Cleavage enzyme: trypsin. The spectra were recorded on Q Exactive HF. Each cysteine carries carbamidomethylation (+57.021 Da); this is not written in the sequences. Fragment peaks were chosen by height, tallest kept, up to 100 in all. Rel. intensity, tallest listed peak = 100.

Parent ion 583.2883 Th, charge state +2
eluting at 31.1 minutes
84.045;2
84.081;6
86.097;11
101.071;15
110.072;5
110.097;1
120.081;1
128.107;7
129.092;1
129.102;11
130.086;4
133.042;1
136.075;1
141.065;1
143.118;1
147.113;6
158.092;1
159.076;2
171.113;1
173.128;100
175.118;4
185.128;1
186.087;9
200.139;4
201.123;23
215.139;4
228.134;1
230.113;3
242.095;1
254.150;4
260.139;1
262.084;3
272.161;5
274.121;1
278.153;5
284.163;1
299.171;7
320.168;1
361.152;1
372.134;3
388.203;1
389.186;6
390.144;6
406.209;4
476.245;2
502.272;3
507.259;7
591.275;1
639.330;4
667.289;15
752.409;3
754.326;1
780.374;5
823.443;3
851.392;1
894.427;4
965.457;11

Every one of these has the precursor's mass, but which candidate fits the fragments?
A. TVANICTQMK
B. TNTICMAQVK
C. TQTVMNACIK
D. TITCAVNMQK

Select A (TVANICTQMK). Matching the b and y ions to the spectrum gives 9 for A, 1 for B, 2 for C and 3 for D.

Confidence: high
Assignments: 84.05 (imm(Q-NH3)); 84.08 (imm(K-NH3)); 86.10 (imm(L/I)); 101.07 (imm(Q)); 129.10 (y1-H2O); 130.09 (y1-NH3); 133.04 (imm(C(cam))); 143.12 (int(VA-CO)); 147.11 (y1); 158.09 (int(AN-CO)); 171.11 (int(VA)); 173.13 (a2); 186.09 (int(AN)); 200.14 (int(NI-CO)); 201.12 (b2); 228.13 (int(NI)); 230.11 (int(TQ)); 254.15 (b3-H2O); 262.08 (int(CT)); 272.16 (b3); 274.12 (int(IC)); 278.15 (y2); 299.17 (int(ANI)); 361.15 (int(TQM)); 372.13 (int(CTQ-H2O)); 388.20 (y3-H2O); 389.19 (y3-NH3); 390.14 (int(CTQ)); 406.21 (y3); 507.26 (y4); 667.29 (y5); 780.37 (y6); 965.46 (y8)